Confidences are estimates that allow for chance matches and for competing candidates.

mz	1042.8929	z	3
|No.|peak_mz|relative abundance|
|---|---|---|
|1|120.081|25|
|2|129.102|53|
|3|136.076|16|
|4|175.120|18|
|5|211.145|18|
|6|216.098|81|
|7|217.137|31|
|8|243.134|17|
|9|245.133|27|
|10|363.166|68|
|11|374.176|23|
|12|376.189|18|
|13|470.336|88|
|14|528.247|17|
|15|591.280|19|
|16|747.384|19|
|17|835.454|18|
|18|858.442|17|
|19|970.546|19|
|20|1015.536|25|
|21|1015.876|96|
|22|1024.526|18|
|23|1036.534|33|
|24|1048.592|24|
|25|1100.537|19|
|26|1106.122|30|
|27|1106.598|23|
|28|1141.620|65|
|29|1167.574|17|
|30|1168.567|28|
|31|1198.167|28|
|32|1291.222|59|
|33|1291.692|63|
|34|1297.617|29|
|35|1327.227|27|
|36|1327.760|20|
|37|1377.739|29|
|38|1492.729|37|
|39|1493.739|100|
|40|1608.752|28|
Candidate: MLETAGEIADGVLINASNPKDFEAAVPLIK
Confidence in the match: 90%
Next best: -
Mods: none | Elemental formula: C139H228N34O45S | Matched intensity: 32% | Bonds covered: 9 of 29 | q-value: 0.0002 | Source protein: 5,10-methylenetetrahydromethanopterin reductase (mer, Q6M159) | Species: Methanococcus maripaludis | Order taken from the database: M1-L2, T4-E7, G11-V12, L13-N18, P19-V26, P27-K30
Assignments:
* 120.081 = immonium F
* 129.102 = y1-H2O
* 217.137 = a2
* 245.133 = b2
* 374.176 = b3
* 470.336 = y4
* 528.247 = b5-H2O
* 970.546 = y18++
* 1048.592 = y20++
* 1106.122 = y21++
* 1141.620 = y22++
* 1198.167 = y23++
* 1327.760 = y12

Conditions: Species listed for the study: Nitratidesulfovibrio vulgaris str. Hildenborough and Methanococcus maripaludis S2. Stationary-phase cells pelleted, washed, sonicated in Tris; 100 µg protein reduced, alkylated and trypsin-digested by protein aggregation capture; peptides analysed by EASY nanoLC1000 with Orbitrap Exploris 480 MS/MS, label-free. Recorded for this sample: treatment: monoculture; material: whole cells; medium: CCMA medium, anaerobic, 37 °C; time: stationary phase. The enzyme used for digestion was trypsin. Mass spectrometer Orbitrap Exploris 480, fragmentation HCD.